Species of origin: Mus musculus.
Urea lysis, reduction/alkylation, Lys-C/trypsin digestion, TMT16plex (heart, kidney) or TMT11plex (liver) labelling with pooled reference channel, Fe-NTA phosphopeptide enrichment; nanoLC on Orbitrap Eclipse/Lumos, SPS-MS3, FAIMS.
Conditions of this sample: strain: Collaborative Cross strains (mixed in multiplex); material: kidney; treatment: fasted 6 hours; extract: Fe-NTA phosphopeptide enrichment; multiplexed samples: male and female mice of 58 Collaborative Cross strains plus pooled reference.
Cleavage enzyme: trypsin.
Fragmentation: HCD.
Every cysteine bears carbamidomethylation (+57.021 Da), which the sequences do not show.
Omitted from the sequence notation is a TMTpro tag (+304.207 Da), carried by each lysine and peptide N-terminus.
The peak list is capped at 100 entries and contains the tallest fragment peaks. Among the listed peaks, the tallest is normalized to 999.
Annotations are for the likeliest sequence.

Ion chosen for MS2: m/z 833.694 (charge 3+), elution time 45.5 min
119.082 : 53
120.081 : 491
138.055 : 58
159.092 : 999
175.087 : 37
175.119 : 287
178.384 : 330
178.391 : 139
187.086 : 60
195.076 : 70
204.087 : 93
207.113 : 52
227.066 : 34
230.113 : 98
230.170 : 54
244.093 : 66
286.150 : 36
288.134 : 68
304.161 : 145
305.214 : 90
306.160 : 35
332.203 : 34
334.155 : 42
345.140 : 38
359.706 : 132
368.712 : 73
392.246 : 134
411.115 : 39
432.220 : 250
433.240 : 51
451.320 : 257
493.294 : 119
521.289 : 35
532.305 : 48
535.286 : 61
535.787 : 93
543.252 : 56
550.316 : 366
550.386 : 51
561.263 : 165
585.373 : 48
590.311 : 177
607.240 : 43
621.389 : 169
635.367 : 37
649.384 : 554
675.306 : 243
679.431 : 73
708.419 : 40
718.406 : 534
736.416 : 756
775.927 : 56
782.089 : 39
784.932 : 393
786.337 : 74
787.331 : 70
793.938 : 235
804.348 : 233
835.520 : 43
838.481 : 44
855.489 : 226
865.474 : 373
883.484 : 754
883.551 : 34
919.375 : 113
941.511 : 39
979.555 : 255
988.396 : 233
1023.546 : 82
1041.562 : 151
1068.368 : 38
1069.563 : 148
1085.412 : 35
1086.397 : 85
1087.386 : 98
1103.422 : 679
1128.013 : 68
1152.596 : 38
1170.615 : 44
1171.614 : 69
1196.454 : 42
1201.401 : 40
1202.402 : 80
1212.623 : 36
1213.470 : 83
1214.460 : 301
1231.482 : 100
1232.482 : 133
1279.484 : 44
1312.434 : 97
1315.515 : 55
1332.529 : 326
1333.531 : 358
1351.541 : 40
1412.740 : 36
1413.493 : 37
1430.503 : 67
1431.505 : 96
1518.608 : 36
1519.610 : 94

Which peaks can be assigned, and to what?
imm. F	120.081
imm. W	159.092
y_1	175.119
TQ internal	230.113
QD internal	244.093
y_2-H2O	286.150
WT internal	288.134
y_2	304.161
cleaved tag	305.214
FW-CO internal	306.160
FW internal	334.155
TQD internal	345.140
b_1	392.246
y_3	432.220
b_2	493.294
b_3-H2O	532.305
y_4-H2O	543.252
b_3	550.316
y_4	561.263
a_4	621.389
b_4	649.384
y_5	675.306
a_5	708.419
b_5-H2O	718.406
b_5	736.416
y_6-H2O	786.337
y_6-H2O M+1	787.331
y_6	804.348
a_6	855.489
b_6-H2O	865.474
b_6	883.484
y_7	919.375
y_8-H3PO4	988.396
a_7	1041.562
y_8-H2O	1068.368
b_7	1069.563
y_9-H3PO4	1103.422
b_8-H2O	1152.596
b_8	1170.615
y_9	1201.401
y_10-H3PO4	1231.482
y_10-H3PO4 M+1	1232.482
y_10-NH3	1312.434
y_11-H3PO4	1332.529
y_11-H3PO4 M+1	1333.531
y_11	1430.503
y_11 M+1	1431.505
y_12-H3PO4	1518.608

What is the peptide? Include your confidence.
STGVSFWTQDS(ph)DENEQER
Probability correct: 99%

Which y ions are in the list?
y1, y2, y3, y4, y5, y6, y7, y9 and y11.

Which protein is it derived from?
Protein phosphatase 1 regulatory subunit 12A (Ppp1r12a, Q9DBR7), residues 851 to 868.

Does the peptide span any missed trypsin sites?
Missed cleavages: none.

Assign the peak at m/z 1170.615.
Assignment for m/z 1170.615: b_8, i.e. the first 8 residues (STGVSFWT), charge 1+.